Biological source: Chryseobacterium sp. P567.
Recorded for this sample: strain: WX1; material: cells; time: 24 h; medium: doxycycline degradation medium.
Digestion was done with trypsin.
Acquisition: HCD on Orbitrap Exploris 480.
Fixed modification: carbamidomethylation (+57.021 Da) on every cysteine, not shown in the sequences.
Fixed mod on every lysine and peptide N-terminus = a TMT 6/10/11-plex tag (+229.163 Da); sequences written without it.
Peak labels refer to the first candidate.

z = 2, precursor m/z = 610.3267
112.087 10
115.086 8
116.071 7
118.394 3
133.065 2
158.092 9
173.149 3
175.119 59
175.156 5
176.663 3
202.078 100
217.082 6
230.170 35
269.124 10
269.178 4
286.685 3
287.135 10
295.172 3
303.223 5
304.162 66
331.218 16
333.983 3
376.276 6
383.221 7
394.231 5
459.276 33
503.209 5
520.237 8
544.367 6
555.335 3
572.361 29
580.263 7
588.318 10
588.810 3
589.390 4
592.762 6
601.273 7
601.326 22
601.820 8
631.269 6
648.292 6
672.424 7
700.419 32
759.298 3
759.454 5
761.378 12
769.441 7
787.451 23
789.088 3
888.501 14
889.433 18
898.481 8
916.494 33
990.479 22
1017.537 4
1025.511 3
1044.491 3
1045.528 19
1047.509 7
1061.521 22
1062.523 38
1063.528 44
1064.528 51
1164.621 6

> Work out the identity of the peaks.
y1 175.119, y2 304.162, y4 520.237, y5 648.292, y6 761.378, y7 889.433, b1 331.218, b2 459.276, b3 572.361, b4 700.419, b5 787.451, b6 916.494, b7 1045.528, y1-NH3 158.092, y2-NH3 287.135, y4-NH3 503.209, y5-NH3 631.269, b3-NH3 555.335, b5-H2O 769.441, b6-H2O 898.481, a1 303.223, a3 544.367, a4 672.424, a5 759.454, a6 888.501, a7 1017.537, p-H2O++ 601.326, p-NH3++ 601.820, int(SE) 217.082, immonium R-NH3 112.087, cleaved tag 230.170

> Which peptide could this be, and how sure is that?
1. TQLQSEER (very high)

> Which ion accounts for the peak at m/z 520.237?
At m/z 520.237: y4, corresponding to the last 4 residues (SEER), charge 1+.

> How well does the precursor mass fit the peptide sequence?
From the calculated m/z, 610.3276, an error of -1.5 ppm follows.

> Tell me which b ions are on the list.
b1, b2, b3, b4, b5, b6 and b7.

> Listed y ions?
y1, y2, y4, y5, y6 and y7.